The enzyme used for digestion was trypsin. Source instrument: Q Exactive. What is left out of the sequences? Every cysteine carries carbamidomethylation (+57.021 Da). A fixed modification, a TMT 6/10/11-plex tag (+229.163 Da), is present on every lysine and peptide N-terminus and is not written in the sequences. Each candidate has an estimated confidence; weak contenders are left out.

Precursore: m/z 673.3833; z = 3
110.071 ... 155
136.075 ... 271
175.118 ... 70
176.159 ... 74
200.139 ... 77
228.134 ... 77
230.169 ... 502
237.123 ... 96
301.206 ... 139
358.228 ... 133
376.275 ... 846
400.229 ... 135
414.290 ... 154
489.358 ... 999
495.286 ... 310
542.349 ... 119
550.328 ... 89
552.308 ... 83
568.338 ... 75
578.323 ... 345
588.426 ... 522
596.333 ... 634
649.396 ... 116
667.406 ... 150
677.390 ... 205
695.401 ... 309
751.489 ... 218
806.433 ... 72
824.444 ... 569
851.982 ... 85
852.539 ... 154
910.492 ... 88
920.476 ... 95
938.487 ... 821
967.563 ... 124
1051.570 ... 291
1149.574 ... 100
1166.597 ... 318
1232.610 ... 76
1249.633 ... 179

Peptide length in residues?
13 residues long.

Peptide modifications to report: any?
Negative.

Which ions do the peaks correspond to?
110.071 -> H immonium, 136.075 -> Y immonium, 200.139 -> int NL-CO, 228.134 -> int NL, 230.169 -> tag ion, 358.228 -> b1, 376.275 -> y1, 489.358 -> y2, 495.286 -> b2, 568.338 -> a3, 578.323 -> b3-H2O, 588.426 -> y3, 596.333 -> b3, 667.406 -> a4, 677.390 -> b4-H2O, 695.401 -> b4, 751.489 -> y4, 806.433 -> b5-H2O, 824.444 -> b5, 852.539 -> y5, 910.492 -> a6, 920.476 -> b6-H2O, 938.487 -> b6, 967.563 -> y6, 1051.570 -> b7, 1149.574 -> b8-NH3, 1166.597 -> b8, 1249.633 -> b9-H2O

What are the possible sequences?
QHTVENLDTYVIK
P(correct): 99%

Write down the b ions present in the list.
b1, b2, b3, b4, b5, b6, b7 and b8.

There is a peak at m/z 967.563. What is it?
m/z 967.563 is identified as y6, representing the last 6 residues (DTYVIK), charge 1+.

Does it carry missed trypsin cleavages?
None.